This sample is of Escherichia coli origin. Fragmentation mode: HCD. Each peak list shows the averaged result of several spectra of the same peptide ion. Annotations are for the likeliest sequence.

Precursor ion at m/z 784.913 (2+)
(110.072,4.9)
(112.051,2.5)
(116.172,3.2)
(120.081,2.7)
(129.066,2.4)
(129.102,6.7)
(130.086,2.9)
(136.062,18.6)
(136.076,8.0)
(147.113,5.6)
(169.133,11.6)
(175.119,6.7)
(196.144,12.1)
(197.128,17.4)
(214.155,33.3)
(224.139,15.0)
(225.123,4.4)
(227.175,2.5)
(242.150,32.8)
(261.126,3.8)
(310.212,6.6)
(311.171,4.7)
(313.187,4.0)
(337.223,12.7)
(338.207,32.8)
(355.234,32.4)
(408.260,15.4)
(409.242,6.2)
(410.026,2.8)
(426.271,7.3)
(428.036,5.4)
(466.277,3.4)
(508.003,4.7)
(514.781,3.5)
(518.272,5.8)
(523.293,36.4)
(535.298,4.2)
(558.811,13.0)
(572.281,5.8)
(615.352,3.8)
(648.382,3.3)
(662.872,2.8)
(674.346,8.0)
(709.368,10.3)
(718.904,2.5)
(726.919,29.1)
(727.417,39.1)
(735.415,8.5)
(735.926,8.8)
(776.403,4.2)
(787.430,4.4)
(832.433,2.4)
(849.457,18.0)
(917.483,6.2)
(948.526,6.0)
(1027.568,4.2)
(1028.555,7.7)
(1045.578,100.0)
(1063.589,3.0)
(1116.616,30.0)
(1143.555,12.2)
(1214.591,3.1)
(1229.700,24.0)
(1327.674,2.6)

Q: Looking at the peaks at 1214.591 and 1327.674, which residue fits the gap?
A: The interval measures 113.083 and matches leucine or isoleucine (L/I), residue mass 113.084.

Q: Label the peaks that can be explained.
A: y(1)-H2O = 129.102, y(1)-NH3 = 130.086, immonium Y = 136.076, y(1) = 147.113, int. PV-CO = 169.133, int. PV = 197.128, a(2) = 214.155, b(2)-H2O = 224.139, b(2)-NH3 = 225.123, int. LL = 227.175, b(2) = 242.150, int. PVN = 311.171, b(3)-H2O = 337.223, b(3)-NH3 = 338.207, b(3) = 355.234, b(4)-H2O = 408.260, b(4)-NH3 = 409.242, b(4) = 426.271, y(3) = 466.277, y(9)-H3PO4++ = 523.293, y(4)-H3PO4 = 535.298, y(10)-H3PO4++ = 558.811, y(9)++ = 572.281, y(11)-H3PO4++ = 615.352, y(5)-H3PO4 = 648.382, b(12)-H3PO4++ = 662.872, y(6)-H3PO4 = 735.415, prec-H3PO4++ = 735.926, prec-NH3++ = 776.403, y(7)-H3PO4 = 849.457, y(8)-H3PO4 = 948.526, y(9)-H3PO4 = 1045.578, y(10)-H3PO4 = 1116.616, y(9) = 1143.555, y(10) = 1214.591, y(11)-H3PO4 = 1229.700, y(11) = 1327.674

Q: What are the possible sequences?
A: {"QLLAPVNSIS(+79.97)RYK": "95%"}

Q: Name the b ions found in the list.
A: b2, b3 and b4.

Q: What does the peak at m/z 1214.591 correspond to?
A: That's y(10) at m/z 1214.591, in other words the last 10 residues (APVNSISRYK), charge 1+.